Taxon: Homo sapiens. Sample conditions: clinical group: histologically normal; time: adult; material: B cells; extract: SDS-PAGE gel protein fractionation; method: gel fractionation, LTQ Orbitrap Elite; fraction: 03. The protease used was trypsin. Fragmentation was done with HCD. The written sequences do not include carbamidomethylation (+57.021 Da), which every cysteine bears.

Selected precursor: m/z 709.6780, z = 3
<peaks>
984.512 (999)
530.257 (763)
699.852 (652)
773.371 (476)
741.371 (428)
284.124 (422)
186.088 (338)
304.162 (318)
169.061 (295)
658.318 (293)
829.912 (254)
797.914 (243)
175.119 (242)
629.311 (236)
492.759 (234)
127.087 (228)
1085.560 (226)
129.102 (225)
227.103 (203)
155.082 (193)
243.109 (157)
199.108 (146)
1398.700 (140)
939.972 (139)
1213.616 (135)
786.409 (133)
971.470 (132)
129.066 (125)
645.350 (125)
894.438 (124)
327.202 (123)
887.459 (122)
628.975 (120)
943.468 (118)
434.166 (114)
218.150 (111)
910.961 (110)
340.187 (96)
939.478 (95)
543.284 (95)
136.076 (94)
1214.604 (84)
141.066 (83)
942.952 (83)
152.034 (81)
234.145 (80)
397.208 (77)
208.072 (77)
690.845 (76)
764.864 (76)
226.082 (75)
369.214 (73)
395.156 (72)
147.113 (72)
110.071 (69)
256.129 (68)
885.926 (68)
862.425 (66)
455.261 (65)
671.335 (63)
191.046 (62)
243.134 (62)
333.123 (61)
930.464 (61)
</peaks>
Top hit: GQGPELM[Oxidation]GGAQTPTKQPEER
Conf.: confident, 99%
Elemental formula: C87H143N27O33S | Theoretical neutral mass: 2126.0062 Da | Protein match: Apolipoprotein B receptor (APOBR, Q0VD83) | Residues: 561-580 | Precursor neutral mass: 2126.012 Da
Fragment matches: y1 at 175.12 | y2 at 304.16 | y4 at 530.26 | y5 at 658.32 | y6 at 786.41 | y7 at 887.46 | y8 at 984.51 | y8^2+ at 492.76 | y9 at 1085.56 | y9^2+ at 543.28 | y10 at 1213.62 | y13 at 1398.70 | y13^2+ at 699.85 | y14^2+ at 773.37 | y15^2+ at 829.91 | y16^2+ at 894.44 | y17^2+ at 942.95 | y17^3+ at 628.98 | y18^2+ at 971.47 | b2 at 186.09 | b3 at 243.11 | y13-H2O^2+ at 690.85 | y14-CH4SO^2+ at 741.37 | y14-NH3^2+ at 764.86 | y15-CH4SO^2+ at 797.91 | y16-NH3^2+ at 885.93 | y17-CH4SO^2+ at 910.96 | y18-CH4SO^2+ at 939.48 | b2-NH3 at 169.06 | b3-NH3 at 226.08 | int(GP-CO) at 127.09 | int(GA) at 129.07 | int(GP) at 155.08 | int(TP) at 199.11 | int(PE) at 227.10 | int(EL) at 243.13 | int(GPE) at 284.12 | int(PTK) at 327.20 | int(M[Oxidation]GGA) at 333.12 | int(PEL) at 340.19 | int(GPEL) at 397.21 | int(PTKQ) at 455.26 | y17^3+ iso1 at 629.31 | y18-CH4SO^2+ iso1 at 939.97